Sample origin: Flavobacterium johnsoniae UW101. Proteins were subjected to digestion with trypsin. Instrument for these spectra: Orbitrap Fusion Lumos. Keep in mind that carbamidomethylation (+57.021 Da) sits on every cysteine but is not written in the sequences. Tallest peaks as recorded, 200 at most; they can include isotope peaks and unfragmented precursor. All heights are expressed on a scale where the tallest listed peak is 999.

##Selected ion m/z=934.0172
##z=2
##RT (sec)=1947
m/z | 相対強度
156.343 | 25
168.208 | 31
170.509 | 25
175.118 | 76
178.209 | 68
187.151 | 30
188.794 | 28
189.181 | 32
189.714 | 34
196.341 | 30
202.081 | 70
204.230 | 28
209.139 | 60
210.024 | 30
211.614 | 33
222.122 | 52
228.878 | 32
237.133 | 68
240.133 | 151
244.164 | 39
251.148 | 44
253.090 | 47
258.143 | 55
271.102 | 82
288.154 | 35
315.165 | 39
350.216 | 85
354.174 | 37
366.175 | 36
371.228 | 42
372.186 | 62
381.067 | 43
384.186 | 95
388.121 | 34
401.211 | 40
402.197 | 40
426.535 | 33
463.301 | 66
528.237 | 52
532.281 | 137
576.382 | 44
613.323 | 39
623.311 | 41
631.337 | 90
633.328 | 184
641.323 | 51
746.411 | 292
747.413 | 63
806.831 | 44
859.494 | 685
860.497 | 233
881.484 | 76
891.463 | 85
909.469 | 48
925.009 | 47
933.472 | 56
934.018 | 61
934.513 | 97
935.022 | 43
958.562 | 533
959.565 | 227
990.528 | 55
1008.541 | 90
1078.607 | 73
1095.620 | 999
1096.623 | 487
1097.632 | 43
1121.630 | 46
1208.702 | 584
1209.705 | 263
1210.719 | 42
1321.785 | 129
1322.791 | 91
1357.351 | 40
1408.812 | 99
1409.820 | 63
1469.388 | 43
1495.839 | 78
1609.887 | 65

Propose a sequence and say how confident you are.
- EKNSSIIHVILTGGVGSR (high, 99%)

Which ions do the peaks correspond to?
y1 = 175.118; internal NS = 202.081; internal HV-CO = 209.139; internal HV = 237.133; b2-H2O = 240.133; internal IH = 251.148; b2 = 258.143; internal SSI = 288.154; internal TGGV = 315.165; internal IHV = 350.216; b3-H2O = 354.174; b3 = 372.186; y4-NH3 = 401.211; internal NSSI = 402.197; internal IIHV = 463.301; b5-H2O = 528.237; y6 = 532.281; y7 = 633.328; b6-H2O = 641.323; y8 = 746.411; y8 isotope = 747.413; y9 = 859.494; y9 isotope = 860.497; a8 = 881.484; b8-H2O = 891.463; b8 = 909.469; p-H2O(2+) = 925.009; p(2+) = 934.018; p(2+) isotope = 934.513; p(2+) 2nd isotope = 935.022; y10 = 958.562; y10 isotope = 959.565; b9-H2O = 990.528; b9 = 1008.541; y11 = 1095.620; y11 isotope = 1096.623; y11 2nd isotope = 1097.632; b10 = 1121.630; y12 = 1208.702; y12 isotope = 1209.705; y12 2nd isotope = 1210.719; y13 = 1321.785; y13 isotope = 1322.791; y14 = 1408.812; y14 isotope = 1409.820; y15 = 1495.839; y16 = 1609.887

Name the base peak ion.
The peak at m/z 1095.620 is assigned to y11, which represents the last 11 residues (HVILTGGVGSR), charge 1+.

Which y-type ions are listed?
y1, y6, y7, y8, y9, y10, y11, y12, y13, y14, y15 and y16.

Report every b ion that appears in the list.
b2, b3, b8, b9 and b10.

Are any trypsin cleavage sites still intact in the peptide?
No cut occurred after K2, so the count is 1.